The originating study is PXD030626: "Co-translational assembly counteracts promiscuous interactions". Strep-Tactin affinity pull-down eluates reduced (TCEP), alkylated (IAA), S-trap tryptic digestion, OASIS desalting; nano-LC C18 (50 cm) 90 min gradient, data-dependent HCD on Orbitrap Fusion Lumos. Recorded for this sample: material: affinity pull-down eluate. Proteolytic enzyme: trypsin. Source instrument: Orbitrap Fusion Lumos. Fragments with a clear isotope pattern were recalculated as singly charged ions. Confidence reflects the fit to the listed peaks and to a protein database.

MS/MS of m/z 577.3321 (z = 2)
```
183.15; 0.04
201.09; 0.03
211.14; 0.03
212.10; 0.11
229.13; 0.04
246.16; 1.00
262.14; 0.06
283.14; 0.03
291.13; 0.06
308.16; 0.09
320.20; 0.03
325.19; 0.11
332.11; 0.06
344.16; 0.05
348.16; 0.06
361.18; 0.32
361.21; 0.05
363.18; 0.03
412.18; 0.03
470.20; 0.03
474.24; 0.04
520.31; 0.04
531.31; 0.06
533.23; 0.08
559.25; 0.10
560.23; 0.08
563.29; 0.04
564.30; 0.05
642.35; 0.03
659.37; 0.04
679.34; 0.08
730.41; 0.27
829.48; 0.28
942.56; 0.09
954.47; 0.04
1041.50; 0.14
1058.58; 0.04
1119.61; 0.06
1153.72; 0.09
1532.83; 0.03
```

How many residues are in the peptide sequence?
Residues: 11.

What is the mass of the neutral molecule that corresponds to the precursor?
Applying (m/z − 1.00728) × 2 yields 1152.650 Da.

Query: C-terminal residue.
K = lysine.

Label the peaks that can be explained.
m/z 262.14: y_2
m/z 361.21: y_3
m/z 531.31: y_5
m/z 659.37: y_6
m/z 730.41: y_7
m/z 829.48: y_8
m/z 942.56: y_9
m/z 520.31: y_10++
m/z 212.10: b_2
m/z 325.19: b_3
m/z 642.35: y_6-NH3
m/z 308.16: b_3-NH3

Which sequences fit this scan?
NPLVAQGIVDK (prob. 0.99)

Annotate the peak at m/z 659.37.
You are looking at y_6 at m/z 659.37, which corresponds to the last 6 residues (QGIVDK), charge 1+.

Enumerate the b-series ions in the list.
b2 and b3.

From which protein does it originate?
Dimethyladenosine transferase (DIM1, P41819), residues 41 to 51.

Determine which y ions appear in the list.
y2, y3, y5, y6, y7, y8, y9 and y10.